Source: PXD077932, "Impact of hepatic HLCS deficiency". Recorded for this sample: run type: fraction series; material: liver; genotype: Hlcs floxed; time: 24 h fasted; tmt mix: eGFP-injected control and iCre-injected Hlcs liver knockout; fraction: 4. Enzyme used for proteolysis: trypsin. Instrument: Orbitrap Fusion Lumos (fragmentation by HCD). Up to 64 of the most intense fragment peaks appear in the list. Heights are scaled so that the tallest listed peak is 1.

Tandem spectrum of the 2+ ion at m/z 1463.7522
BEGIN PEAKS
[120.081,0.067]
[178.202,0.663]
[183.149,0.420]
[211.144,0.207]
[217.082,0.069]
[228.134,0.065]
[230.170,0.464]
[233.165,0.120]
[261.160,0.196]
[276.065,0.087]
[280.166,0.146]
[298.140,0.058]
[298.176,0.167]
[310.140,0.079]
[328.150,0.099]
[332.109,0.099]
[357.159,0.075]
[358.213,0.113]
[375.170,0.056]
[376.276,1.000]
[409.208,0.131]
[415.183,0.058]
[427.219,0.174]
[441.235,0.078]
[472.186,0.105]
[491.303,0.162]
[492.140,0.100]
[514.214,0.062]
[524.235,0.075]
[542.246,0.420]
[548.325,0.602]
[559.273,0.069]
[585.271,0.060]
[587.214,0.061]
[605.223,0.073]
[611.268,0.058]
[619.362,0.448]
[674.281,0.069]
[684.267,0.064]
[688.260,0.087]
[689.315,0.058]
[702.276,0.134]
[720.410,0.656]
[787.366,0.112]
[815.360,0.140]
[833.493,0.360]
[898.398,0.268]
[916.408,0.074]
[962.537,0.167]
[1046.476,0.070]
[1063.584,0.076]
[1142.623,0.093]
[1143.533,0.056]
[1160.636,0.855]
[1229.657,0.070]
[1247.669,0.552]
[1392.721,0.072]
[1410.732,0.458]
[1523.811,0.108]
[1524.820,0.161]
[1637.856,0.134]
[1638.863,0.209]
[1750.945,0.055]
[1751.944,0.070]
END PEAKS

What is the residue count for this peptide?
The peptide is 24 residues long.

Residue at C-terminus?
The residue is lysine (K).

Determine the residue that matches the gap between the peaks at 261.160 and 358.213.
A gap of 97.053 fits proline (P), residue mass 97.053.

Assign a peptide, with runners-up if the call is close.
IFPISEDC(+57.02)LTLNIYSPTEITAGDK(+229.16)
Certainty: confident

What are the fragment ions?
120.081 → Imm-F
183.149 → internal PI-CO
211.144 → internal PI
217.082 → internal SE
228.134 → internal LN
230.170 → intact tag
233.165 → a2
261.160 → b2
276.065 → internal DC(+57.02)
280.166 → internal PIS-H2O
298.176 → internal PIS
310.140 → internal PTE-H2O
328.150 → internal PTE
332.109 → internal SED
357.159 → internal C(+57.02)LT-H2O
358.213 → b3
375.170 → internal C(+57.02)LT
376.276 → y1
415.183 → internal SPTE
427.219 → internal PISE
441.235 → internal PTEI
491.303 → y2
492.140 → internal SEDC(+57.02)
542.246 → internal PISED
548.325 → y3
619.362 → y4
702.276 → internal PISEDC(+57.02)
720.410 → y5
833.493 → y6
962.537 → y7
1063.584 → y8
1142.623 → y9-H2O
1160.636 → y9
1229.657 → y10-H2O
1247.669 → y10
1392.721 → y11-H2O
1410.732 → y11
1523.811 → y12
1524.820 → y12 13C
1637.856 → y13
1638.863 → y13 13C
1750.945 → y14
1751.944 → y14 13C

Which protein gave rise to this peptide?
Carboxylesterase 3A (Ces3a, Q63880), residues 120 to 143; number of other genes with the same peptide: 1.

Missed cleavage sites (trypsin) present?
There are none.